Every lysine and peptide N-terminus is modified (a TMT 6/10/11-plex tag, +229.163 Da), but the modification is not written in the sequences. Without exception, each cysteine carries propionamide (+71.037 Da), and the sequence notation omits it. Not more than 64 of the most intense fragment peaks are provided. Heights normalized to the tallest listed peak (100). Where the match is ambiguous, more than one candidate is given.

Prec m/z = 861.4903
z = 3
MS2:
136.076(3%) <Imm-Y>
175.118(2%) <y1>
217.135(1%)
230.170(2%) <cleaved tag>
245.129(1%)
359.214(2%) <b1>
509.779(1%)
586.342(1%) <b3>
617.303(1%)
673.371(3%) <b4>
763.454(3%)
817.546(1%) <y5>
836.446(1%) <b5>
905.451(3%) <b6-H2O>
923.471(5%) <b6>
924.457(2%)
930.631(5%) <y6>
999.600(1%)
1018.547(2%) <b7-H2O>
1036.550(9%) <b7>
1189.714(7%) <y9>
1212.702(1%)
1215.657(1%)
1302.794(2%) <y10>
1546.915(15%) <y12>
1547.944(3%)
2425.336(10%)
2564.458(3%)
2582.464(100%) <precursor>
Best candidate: ELNSYSIPFLGSDISVVKR [0.99]
Monoisotopic mass: 2581.4521 Da
Explained intensity: 85%
Bonds covered: 11 of 18
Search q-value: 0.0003
Precursor neutral mass: 2581.449 Da

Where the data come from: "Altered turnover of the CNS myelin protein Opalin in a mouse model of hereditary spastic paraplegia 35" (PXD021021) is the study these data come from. Biological source: Mus musculus. Sample conditions: material: brain myelin; mixed conditions: wild type and FA2H knockout at 6, 13 and 17 months. Protease used: trypsin. Measurements were performed with LTQ Orbitrap Velos as the instrument. Processing: isotope clusters collapsed and converted to charge 1; other peaks left as measured.